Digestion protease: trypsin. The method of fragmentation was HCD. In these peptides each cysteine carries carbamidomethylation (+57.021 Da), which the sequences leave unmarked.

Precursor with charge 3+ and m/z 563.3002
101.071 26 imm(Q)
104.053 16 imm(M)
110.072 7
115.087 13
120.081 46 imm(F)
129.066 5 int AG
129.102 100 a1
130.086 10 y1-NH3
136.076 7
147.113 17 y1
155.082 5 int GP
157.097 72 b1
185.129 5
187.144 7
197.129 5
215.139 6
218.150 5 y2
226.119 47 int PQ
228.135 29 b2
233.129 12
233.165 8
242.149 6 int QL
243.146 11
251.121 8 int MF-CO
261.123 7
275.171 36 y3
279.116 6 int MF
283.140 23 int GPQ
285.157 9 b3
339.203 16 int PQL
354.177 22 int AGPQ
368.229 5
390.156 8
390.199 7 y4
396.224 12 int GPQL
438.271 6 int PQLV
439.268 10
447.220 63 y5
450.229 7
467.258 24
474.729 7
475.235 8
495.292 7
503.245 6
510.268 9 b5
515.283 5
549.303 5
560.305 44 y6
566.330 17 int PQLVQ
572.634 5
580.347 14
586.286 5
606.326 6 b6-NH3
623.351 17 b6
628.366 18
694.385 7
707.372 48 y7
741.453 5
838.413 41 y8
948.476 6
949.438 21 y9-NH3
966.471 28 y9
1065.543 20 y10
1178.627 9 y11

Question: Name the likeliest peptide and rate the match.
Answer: [Carbamyl]-LAGPQLVQMFIGDGAK, probability 99%

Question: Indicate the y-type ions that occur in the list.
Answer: y1, y2, y3, y4, y5, y6, y7, y8, y9, y10 and y11.

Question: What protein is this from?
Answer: 26S proteasome regulatory subunit 6A (PSMC3, P17980), residues 251 to 266.

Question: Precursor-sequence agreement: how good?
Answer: The error is +1.4 ppm, given a calculated m/z of 563.2994.